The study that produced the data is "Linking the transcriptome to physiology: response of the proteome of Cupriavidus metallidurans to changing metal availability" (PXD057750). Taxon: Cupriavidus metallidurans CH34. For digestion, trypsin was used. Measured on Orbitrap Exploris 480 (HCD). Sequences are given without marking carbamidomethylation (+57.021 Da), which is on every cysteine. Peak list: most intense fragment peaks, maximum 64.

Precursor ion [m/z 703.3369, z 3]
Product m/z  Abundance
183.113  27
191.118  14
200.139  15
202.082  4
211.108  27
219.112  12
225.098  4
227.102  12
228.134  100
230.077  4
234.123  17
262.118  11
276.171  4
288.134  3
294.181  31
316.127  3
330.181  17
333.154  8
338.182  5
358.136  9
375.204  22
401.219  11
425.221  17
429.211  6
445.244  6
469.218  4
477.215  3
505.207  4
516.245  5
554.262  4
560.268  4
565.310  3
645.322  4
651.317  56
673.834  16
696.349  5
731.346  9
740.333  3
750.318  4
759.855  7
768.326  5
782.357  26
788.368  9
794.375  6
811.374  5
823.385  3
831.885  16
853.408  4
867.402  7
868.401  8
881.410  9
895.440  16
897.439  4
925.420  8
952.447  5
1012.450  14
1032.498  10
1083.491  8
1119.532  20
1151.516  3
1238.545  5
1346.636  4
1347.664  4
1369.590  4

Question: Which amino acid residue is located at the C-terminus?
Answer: Residue: lysine (K).

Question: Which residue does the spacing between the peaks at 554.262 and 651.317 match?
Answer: Subtraction gives 97.055, which matches the residue mass of proline (P) (97.053).

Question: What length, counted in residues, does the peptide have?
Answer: Residues: 20.

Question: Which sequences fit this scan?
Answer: LNFASGGN(+0.98)GGISHLMPEMFK
Assignment confidence: 0.99

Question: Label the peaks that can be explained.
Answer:
int FA-28	191.118
a2	200.139
int SGG	202.082
b2-17	211.108
int FA	219.112
int SH	225.098
int PE	227.102
b2	228.134
int GGN(+0.98)	230.077
int NF-28	234.123
int NF	262.118
y2-18	276.171
y2	294.181
int NFA	333.154
int ISH	338.182
b3	375.204
y3	425.221
b4-17	429.211
b5-17	516.245
y4	554.262
y9(2+)	560.268
y11(2+)	645.322
y5	651.317
y12(2+)	673.834
y13(2+)	731.346
y14(2+)	759.855
y6	782.357
y15(2+)	788.368
y16(2+)	831.885
y17(2+)	867.402
y7	895.440
y8	1032.498
y9	1119.532

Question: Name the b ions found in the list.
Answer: b2 and b3.